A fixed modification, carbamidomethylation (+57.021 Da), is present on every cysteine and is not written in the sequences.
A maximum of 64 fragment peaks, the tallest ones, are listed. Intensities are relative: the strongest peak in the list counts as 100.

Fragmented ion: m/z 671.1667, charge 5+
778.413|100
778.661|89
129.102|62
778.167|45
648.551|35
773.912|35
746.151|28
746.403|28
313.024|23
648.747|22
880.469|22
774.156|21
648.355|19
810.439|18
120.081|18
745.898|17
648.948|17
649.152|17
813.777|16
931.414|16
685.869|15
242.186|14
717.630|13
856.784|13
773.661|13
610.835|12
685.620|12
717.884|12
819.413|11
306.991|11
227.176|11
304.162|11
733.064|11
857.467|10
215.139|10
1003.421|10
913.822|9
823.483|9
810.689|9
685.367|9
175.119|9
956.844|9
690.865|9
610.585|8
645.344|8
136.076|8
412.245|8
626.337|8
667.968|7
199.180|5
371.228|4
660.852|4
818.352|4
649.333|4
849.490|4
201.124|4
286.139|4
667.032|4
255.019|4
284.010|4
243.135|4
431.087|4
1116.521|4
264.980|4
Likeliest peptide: LKELEVAEGGKAELERLQAEAQQLRKEER picked at isotope +1
Estimated confidence: strong, 90%
Not ruled out: none
Chemical formula: C142H244N44O49 | Calculated monoisotopic mass: 3349.7954 Da | Taxon: Homo sapiens | Observed mass: 3350.797 Da (M+1 peak) | Residues the ladder does not order: L4-V6, G9-K11, A12-E27
Fragment assignments:
y1	175.119
b2	242.186
y2	304.162
b3	371.228
y28^5	648.355
y28^5 M+1	648.551
y28^5 M+2	648.747
y28^5 M+3	648.948
y18+++	733.064
y21+++	813.777
y22+++	856.784
y23+++	880.469

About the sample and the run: Organism: Homo sapiens. Digestion enzyme: trypsin. Precursors were fragmented using HCD.